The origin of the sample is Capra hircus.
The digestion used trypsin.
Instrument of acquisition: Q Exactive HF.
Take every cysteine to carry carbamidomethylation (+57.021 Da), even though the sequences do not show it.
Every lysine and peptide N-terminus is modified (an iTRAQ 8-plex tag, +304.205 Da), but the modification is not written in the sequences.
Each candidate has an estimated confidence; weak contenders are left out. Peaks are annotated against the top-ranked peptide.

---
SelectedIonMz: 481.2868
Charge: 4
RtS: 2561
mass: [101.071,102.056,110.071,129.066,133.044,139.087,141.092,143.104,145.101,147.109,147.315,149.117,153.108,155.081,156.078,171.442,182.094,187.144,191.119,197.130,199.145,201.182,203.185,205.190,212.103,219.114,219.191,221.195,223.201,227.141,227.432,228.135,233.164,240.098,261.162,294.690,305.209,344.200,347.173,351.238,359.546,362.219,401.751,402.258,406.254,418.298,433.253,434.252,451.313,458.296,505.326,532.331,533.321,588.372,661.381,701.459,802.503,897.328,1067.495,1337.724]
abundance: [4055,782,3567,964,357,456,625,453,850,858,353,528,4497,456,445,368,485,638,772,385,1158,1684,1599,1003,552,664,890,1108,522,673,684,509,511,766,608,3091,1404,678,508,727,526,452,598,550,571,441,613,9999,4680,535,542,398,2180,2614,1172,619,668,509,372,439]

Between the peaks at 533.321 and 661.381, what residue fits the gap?
The gap amounts to 128.060; the matching residue is glutamine (Q) at residue mass 128.059.

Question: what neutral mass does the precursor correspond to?
1921.118 Da [(m/z − 1.00728) × 4].

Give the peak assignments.
101.071 = Q immonium, 102.056 = E immonium, 110.071 = H immonium, 294.690 = y2 2+, 305.209 = intact tag, 351.238 = y3 2+, 401.751 = y4 2+, 406.254 = a1, 434.252 = b1, 451.313 = y1, 458.296 = y5 2+, 505.326 = a2, 533.321 = b2, 588.372 = y2, 661.381 = b3, 701.459 = y3, 802.503 = y4

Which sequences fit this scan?
EVQQAFLTLHK
Probability correct: 0.99
Alternative assignments: -